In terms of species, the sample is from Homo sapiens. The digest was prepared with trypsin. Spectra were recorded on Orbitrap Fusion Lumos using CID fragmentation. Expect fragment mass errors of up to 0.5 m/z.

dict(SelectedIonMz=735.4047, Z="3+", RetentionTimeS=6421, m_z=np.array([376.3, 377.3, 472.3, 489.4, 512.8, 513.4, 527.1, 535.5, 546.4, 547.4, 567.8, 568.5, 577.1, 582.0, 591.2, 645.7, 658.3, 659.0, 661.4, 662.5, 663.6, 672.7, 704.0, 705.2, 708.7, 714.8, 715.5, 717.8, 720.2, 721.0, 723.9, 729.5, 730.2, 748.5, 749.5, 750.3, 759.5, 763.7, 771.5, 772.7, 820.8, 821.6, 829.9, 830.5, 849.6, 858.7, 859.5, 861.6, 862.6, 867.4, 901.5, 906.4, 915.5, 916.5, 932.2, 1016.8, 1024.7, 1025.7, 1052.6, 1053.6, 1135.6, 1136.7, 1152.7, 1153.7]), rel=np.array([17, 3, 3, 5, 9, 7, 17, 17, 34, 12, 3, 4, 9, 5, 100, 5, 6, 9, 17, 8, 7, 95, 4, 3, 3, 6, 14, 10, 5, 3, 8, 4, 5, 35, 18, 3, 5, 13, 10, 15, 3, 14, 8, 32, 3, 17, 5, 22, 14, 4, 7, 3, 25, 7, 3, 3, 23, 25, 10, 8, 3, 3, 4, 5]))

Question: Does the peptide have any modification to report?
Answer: The answer is yes: a TMT 6/10/11-plex tag on the N-terminus and a TMT 6/10/11-plex tag on K16.

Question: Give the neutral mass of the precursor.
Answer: 2203.192 Da, which is the difference m/z − 1.00728 multiplied by 3.

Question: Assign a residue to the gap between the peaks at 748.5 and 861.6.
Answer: A difference of 113.1 is observed; it matches leucine or isoleucine (L/I), residue mass 113.1.

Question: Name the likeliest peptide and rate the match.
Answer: {"[TMT6plex]-LELGESGHQYLSDGLK[TMT6plex]": 0.99}

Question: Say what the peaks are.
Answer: 376.3 y1, 377.3 y1 M+1, 472.3 b2, 489.4 y2, 512.8 y7^2, 527.1 b8^2, 546.4 y3, 547.4 y3 M+1, 577.1 y8^2, 591.2 b9^2, 661.4 y4, 662.5 y4 M+1, 672.7 b10^2, 717.8 y11^2, 748.5 y5, 749.5 y5 M+1, 771.5 b5, 772.7 b12^2, 829.9 b13^2, 858.7 b14^2 or y14-17^2, 861.6 y6, 862.6 y6 M+1, 1024.7 y7, 1052.6 b8, 1053.6 b8 M+1, 1135.6 y8-17, 1152.7 y8